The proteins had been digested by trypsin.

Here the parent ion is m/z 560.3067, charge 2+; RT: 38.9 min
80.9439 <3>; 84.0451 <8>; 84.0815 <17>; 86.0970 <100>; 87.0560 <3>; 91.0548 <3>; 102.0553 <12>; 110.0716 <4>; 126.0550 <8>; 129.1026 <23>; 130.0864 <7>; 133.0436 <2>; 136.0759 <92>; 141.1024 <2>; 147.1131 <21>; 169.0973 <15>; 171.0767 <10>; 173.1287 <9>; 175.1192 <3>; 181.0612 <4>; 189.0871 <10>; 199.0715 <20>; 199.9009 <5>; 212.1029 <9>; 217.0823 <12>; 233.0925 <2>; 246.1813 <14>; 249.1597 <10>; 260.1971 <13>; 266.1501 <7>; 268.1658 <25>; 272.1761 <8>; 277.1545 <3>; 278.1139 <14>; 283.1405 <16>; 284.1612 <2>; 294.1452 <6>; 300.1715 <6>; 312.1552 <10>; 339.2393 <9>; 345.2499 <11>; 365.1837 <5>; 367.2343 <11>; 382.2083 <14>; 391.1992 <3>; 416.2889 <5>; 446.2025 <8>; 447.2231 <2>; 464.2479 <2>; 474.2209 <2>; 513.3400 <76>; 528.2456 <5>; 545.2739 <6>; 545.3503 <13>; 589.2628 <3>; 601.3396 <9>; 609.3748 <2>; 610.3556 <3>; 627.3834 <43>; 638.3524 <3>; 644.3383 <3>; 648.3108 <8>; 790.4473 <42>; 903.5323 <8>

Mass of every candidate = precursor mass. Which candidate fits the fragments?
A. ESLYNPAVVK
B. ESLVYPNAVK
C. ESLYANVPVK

A: ESLYNPAVVK. Matching the b and y ions to the spectrum gives 9 for A, 5 for B and 6 for C.

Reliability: 99%
Peak annotations:
immonium E-H2O	84.05
immonium K-NH3	84.08
immonium L/I	86.10
immonium N	87.06
a1	102.06
y1-H2O	129.10
y1-NH3	130.09
immonium Y	136.08
internal PA-CO	141.10
y1	147.11
internal PA	169.10
a2	189.09
b2-H2O	199.07
internal NP	212.10
b2	217.08
y2	246.18
internal LY-CO	249.16
internal PAV	268.17
internal LY	277.15
internal YN	278.11
internal NPA	283.14
b3-H2O	312.16
y3	345.25
internal PAVV	367.23
internal NPAV	382.21
internal LYN	391.20
y4	416.29
internal YNPA	446.20
y5	513.34
b5-H2O	589.26
y6-NH3	610.36
y6	627.38
y7	790.45
y8	903.53